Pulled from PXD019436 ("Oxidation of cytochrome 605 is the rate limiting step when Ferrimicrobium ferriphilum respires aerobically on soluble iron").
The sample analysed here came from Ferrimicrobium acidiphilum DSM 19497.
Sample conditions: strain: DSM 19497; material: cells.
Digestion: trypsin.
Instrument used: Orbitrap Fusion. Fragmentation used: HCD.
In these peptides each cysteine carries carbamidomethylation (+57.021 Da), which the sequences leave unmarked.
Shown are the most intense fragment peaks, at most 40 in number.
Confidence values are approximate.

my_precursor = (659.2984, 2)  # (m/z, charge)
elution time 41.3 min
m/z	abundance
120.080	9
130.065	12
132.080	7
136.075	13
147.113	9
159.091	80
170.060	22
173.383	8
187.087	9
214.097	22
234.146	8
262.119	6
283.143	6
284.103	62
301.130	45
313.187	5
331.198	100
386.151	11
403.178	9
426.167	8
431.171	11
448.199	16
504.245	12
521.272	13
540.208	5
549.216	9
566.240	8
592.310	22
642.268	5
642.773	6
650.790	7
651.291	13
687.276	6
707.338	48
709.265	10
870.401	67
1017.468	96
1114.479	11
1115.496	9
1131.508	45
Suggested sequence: WNFYDAW(kyn)PSK (confidence 0.90)
Modifications: oxidation to kynurenine on W7 | Elemental formula: C64H80N14O17 | Theoretical neutral mass: 1316.5826 Da | Intensity explained: 81% | Observed mass: 1316.582 Da | Residues the ladder does not order: none
Peak assignments:
| m/z | ion |
|---|---|
| 331.198 | y3 |
| 1017.468 | y8 |
| 159.091 | imm. W |
| 870.401 | y7 |
| 284.103 | b2-17 |
| 707.338 | y6 |
| 1131.508 | y9 |
| 301.130 | b2 |
| 592.310 | y5 |
| 448.199 | b3 |
| 136.075 | imm. Y |
| 521.272 | y4 |
| 504.245 | y4-17 |
| 1114.479 | y9-17 |
| 431.171 | b3-17 |
| 709.265 | b5-17 |
| 120.080 | imm. F |
| 147.113 | y1 |
| 426.167 | int(FYD) |
| 234.146 | y2 |
| 650.790 | parent-17^2 |
| 262.119 | int(NF) |
| 313.187 | y3-18 |
| 540.208 | int(NFYD) |